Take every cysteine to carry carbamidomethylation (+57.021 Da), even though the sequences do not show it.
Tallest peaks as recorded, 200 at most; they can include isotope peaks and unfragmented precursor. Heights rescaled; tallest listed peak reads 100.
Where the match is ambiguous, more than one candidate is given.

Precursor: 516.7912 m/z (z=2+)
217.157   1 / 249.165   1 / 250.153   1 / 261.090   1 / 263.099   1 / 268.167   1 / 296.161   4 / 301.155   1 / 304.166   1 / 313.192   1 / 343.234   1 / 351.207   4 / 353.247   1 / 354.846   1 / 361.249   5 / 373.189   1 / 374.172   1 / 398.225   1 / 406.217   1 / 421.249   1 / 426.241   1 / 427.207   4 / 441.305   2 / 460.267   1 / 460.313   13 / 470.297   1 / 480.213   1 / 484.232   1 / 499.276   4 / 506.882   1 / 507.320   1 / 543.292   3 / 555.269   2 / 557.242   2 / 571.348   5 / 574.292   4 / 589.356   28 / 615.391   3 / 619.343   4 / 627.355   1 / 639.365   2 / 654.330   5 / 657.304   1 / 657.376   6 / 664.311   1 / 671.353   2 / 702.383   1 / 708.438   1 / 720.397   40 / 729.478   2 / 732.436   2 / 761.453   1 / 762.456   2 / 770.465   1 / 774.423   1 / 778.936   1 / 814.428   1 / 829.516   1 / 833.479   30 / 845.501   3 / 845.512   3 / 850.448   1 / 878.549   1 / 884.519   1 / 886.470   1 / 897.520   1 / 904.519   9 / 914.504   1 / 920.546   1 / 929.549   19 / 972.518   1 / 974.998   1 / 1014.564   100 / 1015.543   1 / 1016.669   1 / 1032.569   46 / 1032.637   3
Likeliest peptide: QALMEVK[+86.0368]K
Estimated confidence: 0.85
Modifications: hydroxyisobutyrylation on K7 | Chemical formula: C45H81N11O14S | Calculated monoisotopic mass: 1031.5685 Da | Precursor mass error: -0.6 ppm | Share of listed intensity explained: 37% | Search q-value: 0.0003 | Source protein: Hexokinase-1 (Hk1, P17710) | Protein positions: 538-545 | Residues whose order the peaks leave open: none
Marked peaks: b(3)-NH3 = 296.16, b(3) = 313.19, y(2)-H2O = 343.23, y(2) = 361.25, b(4)-NH3 = 427.21, y(3) = 460.31, y(4)-H2O = 571.35, internal MEVK[+86.0368] = 574.29, y(4) = 589.36, b(6)-H2O = 654.33, y(5)-H2O = 702.38, y(5) = 720.40, y(6) = 833.48, b(7) = 886.47, y(7) = 904.52

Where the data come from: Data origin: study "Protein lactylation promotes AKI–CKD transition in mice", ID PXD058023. The sample under study is from Mus musculus. Conditions of this sample: material: kidney. The peptides come from proteins digested with trypsin. Run on timsTOF Pro. Where isotope peaks gave a fragment's charge, it was converted to its singly charged m/z.